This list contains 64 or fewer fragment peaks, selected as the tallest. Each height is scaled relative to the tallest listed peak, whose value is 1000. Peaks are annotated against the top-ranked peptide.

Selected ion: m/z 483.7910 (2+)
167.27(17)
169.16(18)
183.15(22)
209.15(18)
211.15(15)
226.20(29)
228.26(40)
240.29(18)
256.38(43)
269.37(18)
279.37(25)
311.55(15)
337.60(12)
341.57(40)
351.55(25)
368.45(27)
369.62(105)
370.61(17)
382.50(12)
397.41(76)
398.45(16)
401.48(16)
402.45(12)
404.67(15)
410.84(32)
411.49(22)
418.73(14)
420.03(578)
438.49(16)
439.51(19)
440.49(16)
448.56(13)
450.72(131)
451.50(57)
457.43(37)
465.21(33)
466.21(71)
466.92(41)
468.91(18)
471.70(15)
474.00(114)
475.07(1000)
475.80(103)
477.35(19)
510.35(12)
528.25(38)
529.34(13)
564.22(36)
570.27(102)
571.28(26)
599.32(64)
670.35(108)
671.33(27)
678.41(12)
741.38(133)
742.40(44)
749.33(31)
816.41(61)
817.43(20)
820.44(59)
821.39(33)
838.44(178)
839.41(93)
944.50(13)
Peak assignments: 475.07 -> precursor-H2O²⁺, 420.03 -> y10²⁺, 838.44 -> y10, 741.38 -> y9, 670.35 -> y8, 839.41 -> y10 iso1, 599.32 -> y7, 820.44 -> b10, 742.40 -> y9 iso1, 528.25 -> y6, 749.33 -> b9, 226.20 -> b2, 671.33 -> y8 iso1, 529.34 -> y6 iso1
Top hit: KPAAAAPAAAK
Match confidence: confident, 99%
Other contenders: none in contention
Calculated monoisotopic mass: 965.5658 Da
Matched intensity: 58%
Bond coverage: 7 of 10
Protein: Large ribosomal subunit protein eL22 (BEMITA_LOCUS810, A0A9N9ZZU3)
Location: 63-73
Organism: Bemisia tabaci
Precursor neutral mass: 965.567 Da
Order not fixed by the main ion series: A6-A9

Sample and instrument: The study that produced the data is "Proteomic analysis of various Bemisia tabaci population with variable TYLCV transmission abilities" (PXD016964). The sample is from Bemisia tabaci. Digestion of the proteins employed trypsin. The instrument in this experiment was LTQ Orbitrap Velos. Fragment tolerance: 0.5 m/z.